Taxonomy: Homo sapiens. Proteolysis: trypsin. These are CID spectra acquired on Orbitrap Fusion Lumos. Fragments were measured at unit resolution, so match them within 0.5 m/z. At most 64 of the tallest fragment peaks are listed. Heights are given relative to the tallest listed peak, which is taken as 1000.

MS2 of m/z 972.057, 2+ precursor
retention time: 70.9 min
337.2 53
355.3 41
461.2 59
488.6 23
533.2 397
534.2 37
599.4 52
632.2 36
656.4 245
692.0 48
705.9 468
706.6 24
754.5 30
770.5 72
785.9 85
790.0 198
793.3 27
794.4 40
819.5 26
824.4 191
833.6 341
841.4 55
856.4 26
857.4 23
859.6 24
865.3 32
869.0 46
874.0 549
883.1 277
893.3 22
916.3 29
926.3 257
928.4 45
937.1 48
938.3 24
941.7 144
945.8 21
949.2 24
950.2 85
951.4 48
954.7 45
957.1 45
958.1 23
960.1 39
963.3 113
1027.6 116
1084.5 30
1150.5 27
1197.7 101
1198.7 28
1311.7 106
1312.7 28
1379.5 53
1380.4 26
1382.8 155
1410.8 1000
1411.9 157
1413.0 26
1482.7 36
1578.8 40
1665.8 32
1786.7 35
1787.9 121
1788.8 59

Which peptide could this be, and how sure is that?
- [TMTpro]-RPLVASVGLNVPASVC[Carbamidomethyl]	99%

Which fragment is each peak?
533.2: y5; 632.2: y6; 916.3: y9; 1482.7: y15; 461.2: b1; 770.5: b4; 928.4: b6; 1027.6: b7; 1197.7: b9; 1311.7: b10; 656.4: b10^2+; 1410.8: b11; 705.9: b11^2+; 1578.8: b13; 790.0: b13^2+; 1665.8: b14; 833.6: b14^2+; 883.1: b15^2+; 824.4: b5-NH3; 874.0: b15-H2O^2+; 1382.8: a11; 963.3: p-H2O^2+; 534.2: y5 isotope; 1198.7: b9 isotope; 1312.7: b10 isotope; 1411.9: b11 isotope